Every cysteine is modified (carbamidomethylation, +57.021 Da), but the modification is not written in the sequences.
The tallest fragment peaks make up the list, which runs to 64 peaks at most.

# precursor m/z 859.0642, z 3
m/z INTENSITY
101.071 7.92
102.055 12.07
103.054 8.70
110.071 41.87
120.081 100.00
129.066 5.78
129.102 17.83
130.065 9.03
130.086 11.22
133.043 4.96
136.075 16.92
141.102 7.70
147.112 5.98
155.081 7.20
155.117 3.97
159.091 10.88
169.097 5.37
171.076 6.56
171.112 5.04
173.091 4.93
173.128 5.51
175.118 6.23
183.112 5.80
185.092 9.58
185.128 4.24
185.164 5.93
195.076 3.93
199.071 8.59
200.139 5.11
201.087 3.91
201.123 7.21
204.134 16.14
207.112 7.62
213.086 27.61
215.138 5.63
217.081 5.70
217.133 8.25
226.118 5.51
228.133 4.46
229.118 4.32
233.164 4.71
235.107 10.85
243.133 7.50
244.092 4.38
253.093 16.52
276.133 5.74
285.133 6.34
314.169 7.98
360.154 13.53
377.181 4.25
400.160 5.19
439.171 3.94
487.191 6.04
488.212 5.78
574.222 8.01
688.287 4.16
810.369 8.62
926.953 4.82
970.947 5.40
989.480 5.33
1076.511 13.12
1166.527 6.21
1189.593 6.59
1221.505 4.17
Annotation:
- 120.08: imm F
- 110.07: imm H
- 129.10: y1-H2O
- 204.13: y2
- 360.15: b3
- 1076.51: y9
- 102.06: imm E
- 130.09: y1-NH3
- 159.09: imm W
- 217.13: a2
- 101.07: imm Q
- 1189.59: y10
- 487.19: internal-SFHD
- 147.11: y1
- 488.21: internal-PDFQ
- 970.95: y17²⁺
- 989.48: y8
- 400.16: internal-FHD
- 1221.51: b11-H2O
- 688.29: internal-PDFQAE
- 439.17: internal-HDW
Best match: FPDFQAETSESFISSFHDWIGK [90%]
Molecular formula: C120H163N27O37
Monoisotopic mass: 2574.1703 Da
Explained intensity: 50%
Cleavages seen: 7 of 21
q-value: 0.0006
Order not fixed by the main ion series: F1-D3, F4-Q5, A6-F12, S15-I20

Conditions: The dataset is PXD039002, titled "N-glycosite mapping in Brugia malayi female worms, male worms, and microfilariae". The sample comes from Brugia malayi. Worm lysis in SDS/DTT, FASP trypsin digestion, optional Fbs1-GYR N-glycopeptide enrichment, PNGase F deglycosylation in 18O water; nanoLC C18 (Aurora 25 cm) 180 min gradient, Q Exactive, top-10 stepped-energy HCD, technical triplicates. Experimental condition: material: microfilariae; time: microfilariae; treatment: PNGase F deglycosylation in 18O water; extract: total tryptic peptides (no enrichment). Enzymatic digestion was performed using trypsin. The fragmentation method was HCD, and the measurements were made on Q Exactive.